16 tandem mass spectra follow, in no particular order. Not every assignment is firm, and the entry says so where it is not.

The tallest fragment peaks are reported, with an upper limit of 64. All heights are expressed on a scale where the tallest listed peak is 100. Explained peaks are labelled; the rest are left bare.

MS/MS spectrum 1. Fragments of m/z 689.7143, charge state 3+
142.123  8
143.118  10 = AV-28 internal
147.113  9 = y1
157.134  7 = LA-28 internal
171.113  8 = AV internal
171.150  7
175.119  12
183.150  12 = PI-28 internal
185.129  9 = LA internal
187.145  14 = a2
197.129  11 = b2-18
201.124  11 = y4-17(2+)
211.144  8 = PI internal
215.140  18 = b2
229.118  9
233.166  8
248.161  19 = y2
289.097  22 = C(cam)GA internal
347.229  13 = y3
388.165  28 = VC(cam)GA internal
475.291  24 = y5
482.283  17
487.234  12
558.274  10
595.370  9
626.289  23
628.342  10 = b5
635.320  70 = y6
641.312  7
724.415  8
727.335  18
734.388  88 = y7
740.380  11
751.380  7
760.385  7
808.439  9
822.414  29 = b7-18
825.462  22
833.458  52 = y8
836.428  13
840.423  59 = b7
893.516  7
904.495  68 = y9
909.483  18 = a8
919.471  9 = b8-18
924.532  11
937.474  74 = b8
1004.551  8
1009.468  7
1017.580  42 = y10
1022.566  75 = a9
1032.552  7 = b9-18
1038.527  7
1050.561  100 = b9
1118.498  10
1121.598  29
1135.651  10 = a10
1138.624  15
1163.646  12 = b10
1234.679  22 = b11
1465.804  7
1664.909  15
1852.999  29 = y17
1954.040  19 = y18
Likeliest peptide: LTAE(cam)RPDPILAVVC(cam)GAVTK [likely, 65%]

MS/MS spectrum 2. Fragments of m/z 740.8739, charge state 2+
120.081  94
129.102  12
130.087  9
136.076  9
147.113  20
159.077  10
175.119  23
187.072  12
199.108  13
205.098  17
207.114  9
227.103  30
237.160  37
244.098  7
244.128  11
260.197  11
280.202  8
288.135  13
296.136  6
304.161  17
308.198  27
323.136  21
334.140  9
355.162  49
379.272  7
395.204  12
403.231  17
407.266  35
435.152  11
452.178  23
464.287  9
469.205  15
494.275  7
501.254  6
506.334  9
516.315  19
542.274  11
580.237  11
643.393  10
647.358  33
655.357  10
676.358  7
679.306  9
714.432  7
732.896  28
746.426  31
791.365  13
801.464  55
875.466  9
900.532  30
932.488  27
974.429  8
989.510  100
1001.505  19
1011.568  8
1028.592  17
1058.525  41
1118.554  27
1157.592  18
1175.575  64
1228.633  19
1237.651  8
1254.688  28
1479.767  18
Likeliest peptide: none found

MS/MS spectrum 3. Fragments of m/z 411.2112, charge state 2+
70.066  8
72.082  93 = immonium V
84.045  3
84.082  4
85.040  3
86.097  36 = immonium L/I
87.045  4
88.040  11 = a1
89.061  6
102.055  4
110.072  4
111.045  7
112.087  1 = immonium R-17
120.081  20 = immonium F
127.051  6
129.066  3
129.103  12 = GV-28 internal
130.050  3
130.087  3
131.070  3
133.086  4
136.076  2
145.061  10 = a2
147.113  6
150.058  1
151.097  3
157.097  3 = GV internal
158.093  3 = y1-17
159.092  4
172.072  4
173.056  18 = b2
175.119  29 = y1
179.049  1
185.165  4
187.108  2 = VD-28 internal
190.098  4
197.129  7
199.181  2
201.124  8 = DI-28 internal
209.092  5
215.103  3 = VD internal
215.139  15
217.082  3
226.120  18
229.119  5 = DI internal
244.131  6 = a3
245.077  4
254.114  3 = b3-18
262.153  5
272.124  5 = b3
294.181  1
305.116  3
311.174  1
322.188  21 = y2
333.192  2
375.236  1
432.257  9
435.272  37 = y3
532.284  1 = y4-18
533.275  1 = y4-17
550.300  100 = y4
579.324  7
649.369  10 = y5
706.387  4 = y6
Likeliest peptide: N(deam)GVDIFR [near certain, 99%]
Theoretical neutral mass: 820.4079 Da
Intensity explained: 72%
Bond coverage: 6 of 6
Protein's organism: Sordaria macrospora

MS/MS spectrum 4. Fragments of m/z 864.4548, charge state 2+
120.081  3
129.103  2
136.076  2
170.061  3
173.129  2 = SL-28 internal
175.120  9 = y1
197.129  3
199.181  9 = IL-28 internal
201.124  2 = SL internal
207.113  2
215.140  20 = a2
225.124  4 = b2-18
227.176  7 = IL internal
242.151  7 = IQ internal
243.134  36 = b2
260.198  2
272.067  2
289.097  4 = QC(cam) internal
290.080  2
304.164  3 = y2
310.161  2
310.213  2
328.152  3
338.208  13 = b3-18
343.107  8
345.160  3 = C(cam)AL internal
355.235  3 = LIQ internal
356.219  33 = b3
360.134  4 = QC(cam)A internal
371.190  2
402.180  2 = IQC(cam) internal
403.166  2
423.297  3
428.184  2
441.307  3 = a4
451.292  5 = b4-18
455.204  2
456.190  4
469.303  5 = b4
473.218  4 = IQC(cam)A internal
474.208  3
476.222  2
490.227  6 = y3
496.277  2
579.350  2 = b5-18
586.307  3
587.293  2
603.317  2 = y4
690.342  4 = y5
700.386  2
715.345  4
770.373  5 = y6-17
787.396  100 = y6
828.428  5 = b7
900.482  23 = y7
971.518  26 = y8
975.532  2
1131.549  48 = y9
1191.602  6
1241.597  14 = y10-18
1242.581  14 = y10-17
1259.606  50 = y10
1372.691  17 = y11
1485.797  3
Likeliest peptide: EILIQC(cam)ALPSLE(cam)ER [likely, 70%]

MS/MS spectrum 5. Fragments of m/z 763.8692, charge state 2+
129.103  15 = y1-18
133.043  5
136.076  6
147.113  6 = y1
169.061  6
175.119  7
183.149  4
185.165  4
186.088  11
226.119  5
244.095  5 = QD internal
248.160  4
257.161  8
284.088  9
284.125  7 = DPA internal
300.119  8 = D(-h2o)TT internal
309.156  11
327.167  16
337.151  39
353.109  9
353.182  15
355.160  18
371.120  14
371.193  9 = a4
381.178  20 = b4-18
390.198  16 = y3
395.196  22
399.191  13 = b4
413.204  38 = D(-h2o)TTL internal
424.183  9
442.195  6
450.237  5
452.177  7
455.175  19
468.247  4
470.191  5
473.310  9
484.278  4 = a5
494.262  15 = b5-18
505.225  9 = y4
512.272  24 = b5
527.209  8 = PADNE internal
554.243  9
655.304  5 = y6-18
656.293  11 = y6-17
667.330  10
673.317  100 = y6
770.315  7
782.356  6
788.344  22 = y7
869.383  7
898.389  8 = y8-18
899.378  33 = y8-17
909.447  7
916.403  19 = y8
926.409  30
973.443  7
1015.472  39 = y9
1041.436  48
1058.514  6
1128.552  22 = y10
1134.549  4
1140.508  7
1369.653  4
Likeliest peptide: VD(-h2o)TTLVQDPADNEK [likely, 65%] or VDT(-h2o)TLVQDPADNEK [long shot, 10%] or VDTT(-h2o)LVQDPADNEK [long shot, 10%]
The doubt is over which residue is modified.
Protein's organism: Sordaria macrospora

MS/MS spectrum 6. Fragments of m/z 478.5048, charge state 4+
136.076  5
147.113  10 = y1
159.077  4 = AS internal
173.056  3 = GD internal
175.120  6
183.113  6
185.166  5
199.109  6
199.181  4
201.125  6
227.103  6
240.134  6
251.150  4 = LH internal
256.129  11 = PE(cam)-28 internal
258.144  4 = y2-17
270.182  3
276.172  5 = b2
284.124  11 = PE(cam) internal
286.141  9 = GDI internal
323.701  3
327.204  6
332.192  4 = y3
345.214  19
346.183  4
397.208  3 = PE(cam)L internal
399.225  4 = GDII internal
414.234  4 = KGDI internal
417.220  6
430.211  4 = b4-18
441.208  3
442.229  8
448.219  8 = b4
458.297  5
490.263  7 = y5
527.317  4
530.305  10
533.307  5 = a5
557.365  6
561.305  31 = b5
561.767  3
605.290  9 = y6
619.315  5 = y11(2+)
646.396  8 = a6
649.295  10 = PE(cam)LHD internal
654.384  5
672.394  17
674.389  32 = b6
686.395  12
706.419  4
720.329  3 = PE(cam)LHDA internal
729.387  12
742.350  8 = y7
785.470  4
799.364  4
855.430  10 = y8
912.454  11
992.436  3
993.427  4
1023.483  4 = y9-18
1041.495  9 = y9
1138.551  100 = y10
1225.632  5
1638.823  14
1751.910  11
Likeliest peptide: FKGDIIVPE(cam)LHDASGQK [toss-up, 45%] or FKGDIIVPELH(cam)DASGQK [long shot, 30%]
The doubt is over which residue is modified.

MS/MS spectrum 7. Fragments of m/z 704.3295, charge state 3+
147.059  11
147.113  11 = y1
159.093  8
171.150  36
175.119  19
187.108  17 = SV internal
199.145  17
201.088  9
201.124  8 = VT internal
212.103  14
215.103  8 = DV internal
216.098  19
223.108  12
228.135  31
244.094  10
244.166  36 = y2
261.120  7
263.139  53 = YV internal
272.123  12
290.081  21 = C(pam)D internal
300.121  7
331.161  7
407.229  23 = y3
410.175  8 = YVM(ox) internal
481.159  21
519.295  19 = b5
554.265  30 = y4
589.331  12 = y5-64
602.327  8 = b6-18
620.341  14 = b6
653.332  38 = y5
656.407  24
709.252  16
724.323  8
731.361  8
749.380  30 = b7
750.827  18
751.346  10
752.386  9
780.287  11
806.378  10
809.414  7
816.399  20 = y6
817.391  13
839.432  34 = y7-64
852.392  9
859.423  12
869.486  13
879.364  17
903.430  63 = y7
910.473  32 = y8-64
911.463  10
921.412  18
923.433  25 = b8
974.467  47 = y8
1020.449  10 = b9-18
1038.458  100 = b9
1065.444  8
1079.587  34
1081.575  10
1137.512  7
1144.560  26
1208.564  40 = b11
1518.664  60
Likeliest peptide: KFGSVTEC(pam)DVASYVM(ox)YPK [likely, 75%]

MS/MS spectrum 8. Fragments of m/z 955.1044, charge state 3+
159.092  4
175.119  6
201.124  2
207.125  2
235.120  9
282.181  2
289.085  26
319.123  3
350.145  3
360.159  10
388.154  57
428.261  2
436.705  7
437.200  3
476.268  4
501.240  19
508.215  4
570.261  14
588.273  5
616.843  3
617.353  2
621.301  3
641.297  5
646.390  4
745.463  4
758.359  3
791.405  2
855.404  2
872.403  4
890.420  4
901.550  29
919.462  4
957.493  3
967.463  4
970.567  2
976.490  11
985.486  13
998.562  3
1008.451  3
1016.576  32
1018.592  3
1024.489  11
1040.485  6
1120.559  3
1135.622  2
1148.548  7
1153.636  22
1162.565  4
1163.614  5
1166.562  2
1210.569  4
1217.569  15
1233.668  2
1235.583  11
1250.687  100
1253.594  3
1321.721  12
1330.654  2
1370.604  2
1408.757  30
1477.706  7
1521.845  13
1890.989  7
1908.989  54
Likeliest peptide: unknown

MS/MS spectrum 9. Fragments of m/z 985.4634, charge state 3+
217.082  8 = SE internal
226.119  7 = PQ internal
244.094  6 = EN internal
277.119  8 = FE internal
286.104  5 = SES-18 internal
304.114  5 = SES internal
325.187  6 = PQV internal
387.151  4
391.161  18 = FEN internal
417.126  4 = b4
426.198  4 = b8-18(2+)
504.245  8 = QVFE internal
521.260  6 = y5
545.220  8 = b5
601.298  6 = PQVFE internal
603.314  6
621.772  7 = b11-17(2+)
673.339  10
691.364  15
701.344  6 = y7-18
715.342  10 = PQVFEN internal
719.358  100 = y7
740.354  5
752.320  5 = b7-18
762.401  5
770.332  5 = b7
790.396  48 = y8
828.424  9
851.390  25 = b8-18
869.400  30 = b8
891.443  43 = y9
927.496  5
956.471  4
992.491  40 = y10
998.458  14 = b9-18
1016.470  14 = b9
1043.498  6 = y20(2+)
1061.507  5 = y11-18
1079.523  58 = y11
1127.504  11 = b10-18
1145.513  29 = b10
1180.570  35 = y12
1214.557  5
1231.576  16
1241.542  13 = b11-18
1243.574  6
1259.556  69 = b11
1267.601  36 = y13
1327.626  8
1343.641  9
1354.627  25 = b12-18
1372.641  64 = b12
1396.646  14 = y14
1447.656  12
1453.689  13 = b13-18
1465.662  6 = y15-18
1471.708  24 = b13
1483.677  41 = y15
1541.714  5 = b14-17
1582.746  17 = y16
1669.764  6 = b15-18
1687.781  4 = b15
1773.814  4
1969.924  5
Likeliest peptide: EGDDKPQVFENIVSESTSTTAPTS(fo)SATK [long shot, 30%] or EGDDKPQVFENIVSESTSTTAPTSS(fo)ATK [long shot, 30%] or EGDDKPQVFENIVSESTSTTAPTSSAT(fo)K [long shot, 20%]
The doubt is over which residue is modified.
Protein's organism: Sordaria macrospora

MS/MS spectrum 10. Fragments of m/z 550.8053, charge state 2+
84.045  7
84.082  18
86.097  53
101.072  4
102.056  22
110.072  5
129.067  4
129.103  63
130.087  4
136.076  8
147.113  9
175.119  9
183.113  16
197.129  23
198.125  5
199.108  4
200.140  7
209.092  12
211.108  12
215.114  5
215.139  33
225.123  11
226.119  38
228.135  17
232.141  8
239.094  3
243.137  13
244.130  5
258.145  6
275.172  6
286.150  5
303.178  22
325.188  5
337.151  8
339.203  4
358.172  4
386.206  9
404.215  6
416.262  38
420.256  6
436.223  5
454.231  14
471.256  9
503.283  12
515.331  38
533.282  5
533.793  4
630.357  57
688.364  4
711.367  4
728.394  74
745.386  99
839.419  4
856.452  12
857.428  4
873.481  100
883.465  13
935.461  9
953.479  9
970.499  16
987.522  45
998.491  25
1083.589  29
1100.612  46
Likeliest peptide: none found

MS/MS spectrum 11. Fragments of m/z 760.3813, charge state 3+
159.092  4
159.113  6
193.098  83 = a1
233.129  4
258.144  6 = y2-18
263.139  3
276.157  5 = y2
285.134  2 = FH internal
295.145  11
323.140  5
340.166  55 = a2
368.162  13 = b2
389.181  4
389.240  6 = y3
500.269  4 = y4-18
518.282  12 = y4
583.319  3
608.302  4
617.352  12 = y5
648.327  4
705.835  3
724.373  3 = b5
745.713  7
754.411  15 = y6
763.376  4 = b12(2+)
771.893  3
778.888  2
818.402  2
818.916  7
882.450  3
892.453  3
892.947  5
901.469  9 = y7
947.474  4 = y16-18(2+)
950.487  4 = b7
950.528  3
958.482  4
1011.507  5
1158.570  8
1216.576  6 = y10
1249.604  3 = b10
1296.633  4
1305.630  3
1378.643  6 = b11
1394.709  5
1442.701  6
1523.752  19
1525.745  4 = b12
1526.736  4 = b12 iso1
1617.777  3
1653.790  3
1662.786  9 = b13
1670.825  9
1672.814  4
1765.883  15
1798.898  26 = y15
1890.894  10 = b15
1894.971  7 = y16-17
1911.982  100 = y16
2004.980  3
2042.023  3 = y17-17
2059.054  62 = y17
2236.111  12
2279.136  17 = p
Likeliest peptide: (cam)-YFLSRPEIGEEFHVELEK [very likely, 85%]
Theoretical neutral mass: 2278.1270 Da
Intensity explained: 72%
Bond coverage: 13 of 17
Protein's organism: Sordaria macrospora

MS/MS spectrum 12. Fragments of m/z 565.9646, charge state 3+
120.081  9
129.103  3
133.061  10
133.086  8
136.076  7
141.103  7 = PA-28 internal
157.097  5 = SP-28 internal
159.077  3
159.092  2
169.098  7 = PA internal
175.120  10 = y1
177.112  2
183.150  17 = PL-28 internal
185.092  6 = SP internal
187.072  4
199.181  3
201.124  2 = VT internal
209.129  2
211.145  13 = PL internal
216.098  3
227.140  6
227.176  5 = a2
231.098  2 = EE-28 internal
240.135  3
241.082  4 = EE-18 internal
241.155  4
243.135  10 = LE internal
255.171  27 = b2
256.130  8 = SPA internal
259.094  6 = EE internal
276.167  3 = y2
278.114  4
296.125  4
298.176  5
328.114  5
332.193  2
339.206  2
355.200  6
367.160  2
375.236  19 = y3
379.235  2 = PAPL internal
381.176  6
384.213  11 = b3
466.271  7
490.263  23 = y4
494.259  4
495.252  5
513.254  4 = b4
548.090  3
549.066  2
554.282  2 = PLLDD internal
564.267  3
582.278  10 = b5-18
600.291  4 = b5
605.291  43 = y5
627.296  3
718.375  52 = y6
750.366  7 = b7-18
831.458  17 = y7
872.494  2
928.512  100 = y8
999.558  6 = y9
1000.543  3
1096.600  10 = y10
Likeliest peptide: (fo)-ILEESPAPLLDDVTR [likely, 80%]

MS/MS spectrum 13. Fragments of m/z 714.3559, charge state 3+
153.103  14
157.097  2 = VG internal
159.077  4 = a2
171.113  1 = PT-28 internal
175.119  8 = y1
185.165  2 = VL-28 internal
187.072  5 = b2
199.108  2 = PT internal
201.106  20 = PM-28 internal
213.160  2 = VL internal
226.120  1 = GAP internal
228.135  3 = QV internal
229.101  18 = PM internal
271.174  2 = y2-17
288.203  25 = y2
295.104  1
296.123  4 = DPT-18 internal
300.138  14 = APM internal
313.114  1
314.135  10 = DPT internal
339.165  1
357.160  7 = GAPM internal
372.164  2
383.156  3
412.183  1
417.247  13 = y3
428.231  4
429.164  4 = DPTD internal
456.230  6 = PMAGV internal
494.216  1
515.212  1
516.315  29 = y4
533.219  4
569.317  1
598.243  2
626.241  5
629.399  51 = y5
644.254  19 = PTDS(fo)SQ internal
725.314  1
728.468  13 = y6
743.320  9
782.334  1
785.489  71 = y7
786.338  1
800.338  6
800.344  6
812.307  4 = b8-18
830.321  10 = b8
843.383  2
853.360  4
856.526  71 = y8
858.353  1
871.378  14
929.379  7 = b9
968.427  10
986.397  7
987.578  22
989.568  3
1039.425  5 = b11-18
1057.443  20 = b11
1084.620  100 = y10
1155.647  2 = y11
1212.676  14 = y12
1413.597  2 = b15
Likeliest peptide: ADPTDS(fo)SQVGAPMAGVLVELR [long shot, 35%] or ADPTDSS(fo)QVGAPMAGVLVELR [long shot, 30%] or ADPT(fo)DSSQVGAPMAGVLVELR [long shot, 20%]
The doubt is over which residue is modified.
Protein's organism: Sordaria macrospora

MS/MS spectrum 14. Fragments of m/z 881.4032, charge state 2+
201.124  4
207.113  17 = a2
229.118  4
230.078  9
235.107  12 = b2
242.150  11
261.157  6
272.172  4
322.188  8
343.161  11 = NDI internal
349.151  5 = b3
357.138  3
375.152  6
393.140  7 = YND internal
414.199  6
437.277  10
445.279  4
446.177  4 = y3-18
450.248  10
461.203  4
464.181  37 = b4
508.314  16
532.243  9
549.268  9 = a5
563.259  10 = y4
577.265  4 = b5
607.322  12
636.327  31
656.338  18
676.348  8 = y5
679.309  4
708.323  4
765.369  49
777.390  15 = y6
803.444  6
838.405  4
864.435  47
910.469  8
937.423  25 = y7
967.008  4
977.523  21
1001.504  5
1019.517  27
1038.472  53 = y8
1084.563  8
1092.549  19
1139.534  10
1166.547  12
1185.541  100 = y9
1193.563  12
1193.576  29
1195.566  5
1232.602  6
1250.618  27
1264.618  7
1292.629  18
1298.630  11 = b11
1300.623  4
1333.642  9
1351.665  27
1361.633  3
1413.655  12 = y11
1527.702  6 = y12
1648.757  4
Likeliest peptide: AYNDIFTC(cam)TLVT(fo)C(cam)R [very likely, 85%]
Theoretical neutral mass: 1760.7862 Da
Intensity explained: 39%
Bond coverage: 10 of 13
Protein's organism: Sordaria macrospora

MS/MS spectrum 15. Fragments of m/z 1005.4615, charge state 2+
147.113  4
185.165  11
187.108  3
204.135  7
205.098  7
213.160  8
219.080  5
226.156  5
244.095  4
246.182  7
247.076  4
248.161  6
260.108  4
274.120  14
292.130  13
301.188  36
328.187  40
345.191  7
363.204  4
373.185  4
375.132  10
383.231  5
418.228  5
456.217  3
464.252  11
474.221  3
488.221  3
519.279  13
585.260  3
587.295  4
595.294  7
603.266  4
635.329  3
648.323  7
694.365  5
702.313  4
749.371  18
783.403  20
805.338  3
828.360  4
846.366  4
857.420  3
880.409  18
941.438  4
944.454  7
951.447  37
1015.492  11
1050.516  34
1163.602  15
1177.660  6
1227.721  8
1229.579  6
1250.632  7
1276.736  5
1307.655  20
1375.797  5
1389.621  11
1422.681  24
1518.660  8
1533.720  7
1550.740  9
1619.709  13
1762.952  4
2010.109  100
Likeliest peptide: not identified

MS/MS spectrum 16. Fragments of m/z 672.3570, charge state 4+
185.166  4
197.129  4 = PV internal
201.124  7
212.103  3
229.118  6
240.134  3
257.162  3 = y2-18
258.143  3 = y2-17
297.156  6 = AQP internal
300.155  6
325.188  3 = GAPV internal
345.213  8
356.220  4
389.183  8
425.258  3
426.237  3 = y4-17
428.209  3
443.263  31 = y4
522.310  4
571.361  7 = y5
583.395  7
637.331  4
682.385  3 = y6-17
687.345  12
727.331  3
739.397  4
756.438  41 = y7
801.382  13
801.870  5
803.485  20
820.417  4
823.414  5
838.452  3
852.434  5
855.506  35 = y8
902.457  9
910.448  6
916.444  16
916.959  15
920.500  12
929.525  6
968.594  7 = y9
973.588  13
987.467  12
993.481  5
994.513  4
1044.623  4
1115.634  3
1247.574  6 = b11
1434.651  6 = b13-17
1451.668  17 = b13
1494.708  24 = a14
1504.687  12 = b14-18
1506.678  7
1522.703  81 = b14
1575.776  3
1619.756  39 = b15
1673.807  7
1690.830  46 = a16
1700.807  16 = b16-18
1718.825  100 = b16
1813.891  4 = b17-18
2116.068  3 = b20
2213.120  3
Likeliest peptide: QAQPFLGQLPEFGAPVIVGQKPAQK with a calcium ion in place of two protons (+37.947 Da); the site is not settled [toss-up, 40%]

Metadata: Derived from Sordaria macrospora. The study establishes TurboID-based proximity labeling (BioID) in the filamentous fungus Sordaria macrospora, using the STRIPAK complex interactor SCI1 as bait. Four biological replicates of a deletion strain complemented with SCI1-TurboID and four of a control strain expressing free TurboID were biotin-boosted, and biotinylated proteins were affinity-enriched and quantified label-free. The enzyme used for digestion was trypsin. Data acquired on Q Exactive HF. Note that fragments of known charge are reported as if singly charged.